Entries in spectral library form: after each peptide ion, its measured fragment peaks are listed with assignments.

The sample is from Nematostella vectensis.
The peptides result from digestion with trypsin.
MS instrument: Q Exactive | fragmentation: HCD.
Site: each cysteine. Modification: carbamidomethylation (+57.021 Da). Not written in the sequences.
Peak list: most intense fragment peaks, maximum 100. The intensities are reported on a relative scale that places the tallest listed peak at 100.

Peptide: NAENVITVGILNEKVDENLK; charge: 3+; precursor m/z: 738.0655
158.093 / 38 = a(2)
159.092 / 45
169.061 / 14 = b(2)-NH3
170.060 / 13
173.128 / 6
175.054 / 14
179.049 / 5
183.149 / 6
185.165 / 8
186.088 / 44 = b(2)
201.124 / 13
213.160 / 7
214.118 / 7
215.139 / 17
217.081 / 6
218.150 / 39
228.134 / 7
229.155 / 8
243.135 / 24
244.093 / 17
256.092 / 6
258.145 / 16 = int TVG
284.086 / 5
285.089 / 31
289.186 / 13
294.143 / 15
296.197 / 6
298.103 / 12 = b(3)-NH3
300.157 / 5
315.131 / 25 = b(3)
331.234 / 21
343.161 / 16 = int ENV
353.219 / 5
371.229 / 15 = int ITVG
386.205 / 5
390.188 / 18
398.241 / 15 = int GILN
403.230 / 49
412.144 / 6 = b(4)-NH3
425.722 / 6
429.171 / 16 = b(4)
430.302 / 7
466.304 / 7
483.220 / 7
484.310 / 6
501.241 / 6
503.282 / 8 = y(4)
511.212 / 6 = b(5)-NH3
511.324 / 17
516.315 / 33
528.242 / 19 = b(5)
543.383 / 6
551.257 / 15
579.285 / 7
619.320 / 5
646.811 / 6
663.383 / 45
664.363 / 20
686.384 / 23 = y(12)²⁺
686.879 / 24
711.340 / 5
717.378 / 16 = y(6)
735.906 / 8 = y(13)²⁺
736.397 / 11
762.349 / 5
765.352 / 15
774.412 / 7
779.365 / 45
786.428 / 33 = y(14)²⁺
791.437 / 26
842.977 / 37 = y(15)²⁺
845.475 / 12 = y(7)
850.435 / 6
861.408 / 13
878.432 / 100
893.016 / 12
902.465 / 6
920.488 / 12
949.529 / 7 = y(17)²⁺
950.030 / 16
957.587 / 8
974.513 / 13 = y(8)
991.524 / 37
1004.463 / 6
1035.507 / 8
1043.619 / 7
1044.608 / 17
1055.068 / 7
1088.565 / 22 = y(9)
1092.529 / 53
1094.550 / 7
1120.567 / 13
1173.651 / 14
1201.642 / 25 = y(10)
1221.580 / 18
1288.689 / 16
1289.667 / 12
1371.743 / 26 = y(12)
1470.815 / 6 = y(13)
1571.872 / 7 = y(14)
ID confidence: confident

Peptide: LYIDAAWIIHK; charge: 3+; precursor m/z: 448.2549
97.935 / 5
110.071 / 9 = immonium H
115.086 / 2
119.049 / 4
120.081 / 5
129.102 / 6 = y(1)-H2O
130.066 / 1
130.086 / 4 = y(1)-NH3
136.076 / 100 = immonium Y
136.084 / 1
147.113 / 9 = y(1)
149.024 / 6
156.077 / 4
159.077 / 3 = int DA-CO
159.091 / 17 = immonium W
166.061 / 2
175.120 / 1
183.112 / 3
187.071 / 5 = int DA
187.086 / 2
201.123 / 6 = int ID-CO
217.118 / 1
217.137 / 2
227.175 / 1 = int II
229.118 / 16 = int ID
234.124 / 1
245.131 / 4
249.160 / 72 = a(2)
249.179 / 1
251.149 / 8 = int IH
253.066 / 2
258.108 / 4 = int DAA
260.197 / 3
266.161 / 13 = y(2)-H2O
277.154 / 13 = b(2)
284.172 / 23 = y(2)
300.154 / 9 = int IDA
329.159 / 1 = int AAW
333.187 / 3
348.712 / 2 = y(5)²⁺
358.215 / 4
362.026 / 1
364.234 / 4 = int IIH
371.195 / 4 = int IDAA
373.282 / 1
392.181 / 5 = int YID
397.256 / 11 = y(3)
419.749 / 3 = y(7)²⁺
442.244 / 1 = int AAWI
444.187 / 4 = int DAAW
463.217 / 3 = int YIDA
477.263 / 3 = y(8)²⁺
510.341 / 10 = y(4)
533.805 / 3 = y(9)²⁺
534.251 / 1
550.316 / 1 = int WIIH
555.329 / 1
557.269 / 5
617.407 / 7
619.406 / 1
621.352 / 1
641.341 / 1
670.352 / 2
696.418 / 13 = y(5)
730.488 / 2
767.460 / 6 = y(6)
807.411 / 3
838.496 / 9 = y(7)
953.518 / 17 = y(8)
955.518 / 3
ID confidence: confident